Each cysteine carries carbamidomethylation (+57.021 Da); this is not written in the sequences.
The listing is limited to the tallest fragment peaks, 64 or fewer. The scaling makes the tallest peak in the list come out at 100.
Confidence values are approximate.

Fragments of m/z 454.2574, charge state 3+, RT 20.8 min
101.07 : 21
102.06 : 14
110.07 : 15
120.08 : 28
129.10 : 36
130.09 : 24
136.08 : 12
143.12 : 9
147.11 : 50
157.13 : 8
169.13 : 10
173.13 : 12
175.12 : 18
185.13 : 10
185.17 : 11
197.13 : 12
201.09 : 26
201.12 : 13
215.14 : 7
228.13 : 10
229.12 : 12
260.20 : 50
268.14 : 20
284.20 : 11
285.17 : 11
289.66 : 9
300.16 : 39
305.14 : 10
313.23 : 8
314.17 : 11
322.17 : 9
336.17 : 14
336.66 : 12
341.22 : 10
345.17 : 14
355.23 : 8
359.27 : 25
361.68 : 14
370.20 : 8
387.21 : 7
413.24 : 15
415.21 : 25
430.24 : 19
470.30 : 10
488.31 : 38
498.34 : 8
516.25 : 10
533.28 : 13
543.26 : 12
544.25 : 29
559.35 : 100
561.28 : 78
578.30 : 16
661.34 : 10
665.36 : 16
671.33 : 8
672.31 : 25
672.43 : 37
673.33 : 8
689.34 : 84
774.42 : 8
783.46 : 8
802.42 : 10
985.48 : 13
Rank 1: QRFEQLAEVIK
Chance of being right: 0.99
Calculated monoisotopic mass: 1359.7510 Da; Mass error: -0.5 ppm; Intensity explained: 74%; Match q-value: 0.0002; Source protein: Transcriptional regulator, LysR family (VC_2636, Q9KNU4); Residues: 280-290; Taxon: Vibrio cholerae; Observed mass: 1359.750 Da
Explained peaks:
101.07 a1
102.06 immonium E
120.08 immonium F
129.10 y1-18
130.09 y1-17
147.11 y1
157.13 internal LA-28
185.13 internal LA
201.09 internal AE
201.12 internal EV-28
229.12 internal EV
260.20 y2
268.14 b2-17
285.17 b2
300.16 internal AEV
336.17 b5-18^2+
345.17 b5^2+
359.27 y3
413.24 internal LAEV
415.21 b3-17
470.30 y4-18
488.31 y4
533.28 a4
544.25 b4-17
559.35 y5
561.28 b4
661.34 a5
671.33 b5-18
672.31 b5-17
672.43 y6
689.34 b5
774.42 a6
783.46 y7-17
802.42 b6
985.48 b8-17

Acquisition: Origin (species): Vibrio cholerae O1 biovar El Tor str. N16961. Sample conditions: strain: N16961; material: membrane fraction; fraction: gel band 10. The digesting enzyme was trypsin. The mass spectrometer used for acquisition was Orbitrap Fusion Lumos.